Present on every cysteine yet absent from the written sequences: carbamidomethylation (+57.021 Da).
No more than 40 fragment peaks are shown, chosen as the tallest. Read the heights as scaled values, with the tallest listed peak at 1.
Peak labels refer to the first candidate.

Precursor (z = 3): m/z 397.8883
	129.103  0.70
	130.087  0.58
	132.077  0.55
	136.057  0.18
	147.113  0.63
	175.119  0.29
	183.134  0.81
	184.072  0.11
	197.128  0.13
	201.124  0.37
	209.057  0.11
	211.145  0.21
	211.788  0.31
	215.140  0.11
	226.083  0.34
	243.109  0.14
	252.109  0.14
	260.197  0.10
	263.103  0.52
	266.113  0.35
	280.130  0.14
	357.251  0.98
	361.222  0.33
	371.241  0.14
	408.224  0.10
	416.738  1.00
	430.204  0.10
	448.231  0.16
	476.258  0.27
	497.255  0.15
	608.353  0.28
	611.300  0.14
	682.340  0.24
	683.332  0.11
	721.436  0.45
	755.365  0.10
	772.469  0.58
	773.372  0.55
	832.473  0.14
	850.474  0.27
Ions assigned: 147.11 is y1, 260.20 is y2, 357.25 is y3, 608.35 is y5, 721.44 is y6, 361.22 is y6++, 850.47 is y7, 243.11 is b2, 129.10 is y1-H2O, 130.09 is y1-NH3, 832.47 is y7-H2O, 416.74 is y7-H2O++, 226.08 is b2-NH3, 211.15 is internal PI, 252.11 is internal NH
Proposed peptide: NQVELNHPIK - secure
PTMs: none
Theoretical neutral mass: 1190.6408 Da
Intensity explained: 49%
Bond coverage: 7 of 9
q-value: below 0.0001
Protein: Large ribosomal subunit protein bL9 (rplI, Q57ER5)
Location: 112-121
Measured neutral mass: 1190.643 Da
Residues whose order the peaks leave open: N1-Q2, N6-H7

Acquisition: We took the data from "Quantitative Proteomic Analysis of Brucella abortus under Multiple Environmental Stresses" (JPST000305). Sample organism: Brucella abortus. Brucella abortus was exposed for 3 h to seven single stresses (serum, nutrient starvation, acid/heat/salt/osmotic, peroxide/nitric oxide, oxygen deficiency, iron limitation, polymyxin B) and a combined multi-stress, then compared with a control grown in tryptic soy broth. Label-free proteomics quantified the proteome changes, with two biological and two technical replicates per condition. The enzyme used for digestion was trypsin. Acquired on Q Exactive.